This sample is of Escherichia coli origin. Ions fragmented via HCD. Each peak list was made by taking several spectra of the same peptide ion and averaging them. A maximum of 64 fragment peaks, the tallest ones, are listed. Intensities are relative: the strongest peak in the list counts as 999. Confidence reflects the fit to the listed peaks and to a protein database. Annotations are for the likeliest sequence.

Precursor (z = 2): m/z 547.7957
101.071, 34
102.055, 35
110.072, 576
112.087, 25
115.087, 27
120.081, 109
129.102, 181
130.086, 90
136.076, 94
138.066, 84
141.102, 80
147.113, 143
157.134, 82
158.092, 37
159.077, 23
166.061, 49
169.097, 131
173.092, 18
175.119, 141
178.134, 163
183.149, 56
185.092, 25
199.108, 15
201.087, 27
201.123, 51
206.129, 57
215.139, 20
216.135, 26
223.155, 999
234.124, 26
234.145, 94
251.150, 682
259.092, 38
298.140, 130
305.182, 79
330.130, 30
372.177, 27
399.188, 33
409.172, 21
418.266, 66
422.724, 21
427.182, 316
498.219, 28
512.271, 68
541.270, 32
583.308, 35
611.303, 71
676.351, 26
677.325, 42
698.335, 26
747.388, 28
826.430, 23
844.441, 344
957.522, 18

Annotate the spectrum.
y(1) +K: 147.113
y(2) +S: 234.145
y(3) +A: 305.182
y(4) +I: 418.266
y(6) +EE: 676.351
y(7) +A: 747.388
y(8) +P: 844.441
y(8)(2+): 422.724
y(9) +L: 957.522
b(2) +HL: 251.150
b(6): 677.325
y(1)-H2O: 129.102
y(1)-NH3: 130.086
y(2)-H2O: 216.135
y(8)-H2O: 826.430
a(2): 223.155
PA-CO internal: 141.102
AS internal: 159.077
PA internal: 169.097
AE-CO internal: 173.092
AE internal: 201.087
EE internal: 259.092
PAE internal: 298.140
AEE internal: 330.130
EEI internal: 372.177
PAEE internal: 427.182
PAEEIA internal: 611.303
imm(E): 102.055
imm(H): 110.072

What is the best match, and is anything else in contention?
HLPAEEIASK
Assignment confidence: near certain, 99%

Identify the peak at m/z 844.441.
Peak m/z 844.441 -> y(8): the last 8 residues (PAEEIASK), charge 1+.

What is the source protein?
PTS system glucose-specific EIICB component (ptsG, P69786), residues 102 to 111.